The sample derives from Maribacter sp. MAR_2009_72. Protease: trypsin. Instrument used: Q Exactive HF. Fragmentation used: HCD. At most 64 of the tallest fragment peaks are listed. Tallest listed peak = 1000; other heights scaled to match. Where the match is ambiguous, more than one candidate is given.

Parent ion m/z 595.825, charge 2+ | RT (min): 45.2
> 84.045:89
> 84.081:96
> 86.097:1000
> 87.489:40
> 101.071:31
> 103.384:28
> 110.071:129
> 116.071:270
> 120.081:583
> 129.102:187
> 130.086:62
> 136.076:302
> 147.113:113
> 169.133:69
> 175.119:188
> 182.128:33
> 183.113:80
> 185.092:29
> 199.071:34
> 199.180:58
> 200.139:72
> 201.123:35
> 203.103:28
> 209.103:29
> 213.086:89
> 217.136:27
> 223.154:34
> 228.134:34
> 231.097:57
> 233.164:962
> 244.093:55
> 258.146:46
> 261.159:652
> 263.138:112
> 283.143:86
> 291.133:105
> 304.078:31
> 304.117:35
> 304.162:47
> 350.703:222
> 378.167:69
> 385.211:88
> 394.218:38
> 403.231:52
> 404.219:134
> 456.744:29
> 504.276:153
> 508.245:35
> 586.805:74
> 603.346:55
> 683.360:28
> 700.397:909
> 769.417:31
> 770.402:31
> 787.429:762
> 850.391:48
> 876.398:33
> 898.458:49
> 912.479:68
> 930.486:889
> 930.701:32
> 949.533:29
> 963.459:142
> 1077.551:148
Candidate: IFE[Methyl]SPVTVER
Confidence: 0.90
Other contenders: -
Theoretical neutral mass: 1189.6343 Da
Backbone bonds with an ion: 9 of 9
Observed mass: 1189.635 Da
Peak annotations:
> 84.045:89 <immonium E-H2O>
> 84.081:96 <none>
> 86.097:1000 <immonium L/I>
> 87.489:40 <none>
> 101.071:31 <none>
> 103.384:28 <none>
> 110.071:129 <none>
> 116.071:270 <none>
> 120.081:583 <immonium F>
> 129.102:187 <none>
> 130.086:62 <none>
> 136.076:302 <none>
> 147.113:113 <none>
> 169.133:69 <none>
> 175.119:188 <y1+>
> 182.128:33 <none>
> 183.113:80 <internal VT-H2O>
> 185.092:29 <internal SP>
> 199.071:34 <none>
> 199.180:58 <none>
> 200.139:72 <none>
> 201.123:35 <internal VT>
> 203.103:28 <internal E[Methyl]S-CO>
> 209.103:29 <none>
> 213.086:89 <internal E[Methyl]S-H2O>
> 217.136:27 <none>
> 223.154:34 <none>
> 228.134:34 <none>
> 231.097:57 <internal E[Methyl]S>
> 233.164:962 <a2+>
> 244.093:55 <none>
> 258.146:46 <none>
> 261.159:652 <b2+>
> 263.138:112 <internal FE[Methyl]-CO>
> 283.143:86 <none>
> 291.133:105 <internal FE[Methyl]>
> 304.078:31 <none>
> 304.117:35 <none>
> 304.162:47 <y2+>
> 350.703:222 <y6++>
> 378.167:69 <internal FE[Methyl]S>
> 385.211:88 <y7-H2O++>
> 394.218:38 <y7++>
> 403.231:52 <y3+>
> 404.219:134 <b3+>
> 456.744:29 <y8-H2O++>
> 504.276:153 <y4+>
> 508.245:35 <none>
> 586.805:74 <none>
> 603.346:55 <y5+>
> 683.360:28 <none>
> 700.397:909 <y6+>
> 769.417:31 <y7-H2O+>
> 770.402:31 <b7-H2O+>
> 787.429:762 <y7+>
> 850.391:48 <none>
> 876.398:33 <none>
> 898.458:49 <none>
> 912.479:68 <y8-H2O+>
> 930.486:889 <y8+>
> 930.701:32 <none>
> 949.533:29 <none>
> 963.459:142 <none>
> 1077.551:148 <y9+>